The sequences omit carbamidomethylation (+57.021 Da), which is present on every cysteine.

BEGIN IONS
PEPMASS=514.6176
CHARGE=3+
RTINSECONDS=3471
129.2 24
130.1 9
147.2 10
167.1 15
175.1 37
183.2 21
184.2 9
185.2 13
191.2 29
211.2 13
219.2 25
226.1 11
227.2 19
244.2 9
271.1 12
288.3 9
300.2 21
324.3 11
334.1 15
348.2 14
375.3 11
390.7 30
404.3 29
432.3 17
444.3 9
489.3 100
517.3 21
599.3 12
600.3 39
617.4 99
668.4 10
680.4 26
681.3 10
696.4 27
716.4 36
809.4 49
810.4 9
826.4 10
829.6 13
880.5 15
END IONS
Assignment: QMDKPILVQGGSLR (confidence 0.95)
Modified residues: none
Calculated monoisotopic mass: 1540.8395 Da
Error: -5.6 ppm
Bond coverage: 9 of 13
From protein: Beta-mannosidase (AB1Y20_017481, A0AB34JNF7)
Annotation: y(1) +R (175.1); y(2) +L (288.3); y(3) +S (375.3); y(4) +G (432.3); y(5) +G (489.3); y(6) +Q (617.4); y(7) +V (716.4); y(8) +L (829.6); b(5) (600.3); b(7) +IL (826.4); y(2)-NH3 (271.1); b(6)-NH3 (696.4)

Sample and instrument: Species sampled: Prymnesium parvum. Sample details: strain: 12B1; material: lyophilized cell pellet; extract: tryptic peptides (urea/SDS lysate). Digestion: trypsin. MS instrument: Orbitrap Fusion | fragmentation: HCD. Fragment m/z values are accurate only to about 0.5.